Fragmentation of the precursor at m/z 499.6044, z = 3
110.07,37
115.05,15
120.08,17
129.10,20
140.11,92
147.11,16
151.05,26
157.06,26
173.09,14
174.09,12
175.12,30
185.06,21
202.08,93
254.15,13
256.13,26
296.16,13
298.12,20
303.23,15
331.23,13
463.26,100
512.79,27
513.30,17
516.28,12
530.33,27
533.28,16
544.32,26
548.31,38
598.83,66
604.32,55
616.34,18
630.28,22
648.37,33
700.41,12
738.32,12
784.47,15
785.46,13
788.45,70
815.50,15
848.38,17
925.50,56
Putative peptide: SNVTAVHK(prop)ANIMR
Confidence: 90%
Modifications: propionylation on K8
Explained intensity: 56%
Backbone bonds with an ion: 9 of 12
Protein: Isocitrate dehydrogenase [NAD] subunit alpha, mitochondrial (IDH3A, P50213)
Residues: 193-205
Protein's organism: Homo sapiens
Labelled peaks: y_7^2 (463.26) | b_2 (202.08) | y_6 (788.45) | y_10^2 (598.83) | y_7 (925.50) | y_5 (604.32) | y_9^2 (548.31) | imm(H) (110.07) | y_11^2 (648.37) | y_1 (175.12) | y_8^2 (512.79) | b_2-NH3 (185.06) | y_4 (533.28) | internal TA (173.09) | a_2 (174.09)

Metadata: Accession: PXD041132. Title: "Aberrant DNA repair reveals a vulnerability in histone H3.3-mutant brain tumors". The sample originates from Homo sapiens. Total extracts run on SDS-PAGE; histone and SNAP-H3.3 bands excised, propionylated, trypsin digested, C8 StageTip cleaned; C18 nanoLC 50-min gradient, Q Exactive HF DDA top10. Proteolytic enzyme: trypsin. These are HCD spectra acquired on Q Exactive HF.